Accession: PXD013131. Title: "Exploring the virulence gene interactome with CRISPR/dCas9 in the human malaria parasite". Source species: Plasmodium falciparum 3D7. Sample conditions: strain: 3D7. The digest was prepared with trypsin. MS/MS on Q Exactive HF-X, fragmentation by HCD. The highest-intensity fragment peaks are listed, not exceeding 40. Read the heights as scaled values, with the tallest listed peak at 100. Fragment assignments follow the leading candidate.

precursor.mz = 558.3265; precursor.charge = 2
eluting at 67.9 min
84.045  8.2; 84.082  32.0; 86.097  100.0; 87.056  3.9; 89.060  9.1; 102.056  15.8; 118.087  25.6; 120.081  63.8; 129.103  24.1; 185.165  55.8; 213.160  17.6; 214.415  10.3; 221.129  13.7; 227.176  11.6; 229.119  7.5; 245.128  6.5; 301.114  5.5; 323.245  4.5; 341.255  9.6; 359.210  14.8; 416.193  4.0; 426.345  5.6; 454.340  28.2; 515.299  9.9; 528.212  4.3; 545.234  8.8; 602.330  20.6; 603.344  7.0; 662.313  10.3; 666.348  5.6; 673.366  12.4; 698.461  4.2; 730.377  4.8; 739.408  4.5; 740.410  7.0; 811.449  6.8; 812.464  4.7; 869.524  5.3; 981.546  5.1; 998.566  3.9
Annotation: y(1) +V = 118.087, y(6) = 662.313, b(3) +KLV = 341.255, b(4) +L = 454.340, b(6) +PF = 698.461, b(8) +NG = 869.524, b(9) +E = 998.566, y(2)-H2O = 229.119, b(3)-H2O = 323.245, b(9)-NH3 = 981.546, a(4) = 426.345, internal LV-CO = 185.165, internal LV = 213.160, internal PF = 245.128, internal NGE = 301.114, internal PFNG = 416.193, internal PFNGE = 545.234, imm E-H2O = 84.045, imm K-NH3 = 84.082, imm L/I = 86.097, imm N = 87.056, imm E = 102.056, imm F = 120.081
Sequence: KLVLPFNGEV [0.99]
PTMs: none
Molecular formula: C53H86N12O14
Calculated monoisotopic mass: 1114.6386 Da
Backbone bonds with an ion: 5 of 9
Taxon: Plasmodium falciparum
Measured neutral mass: 1114.638 Da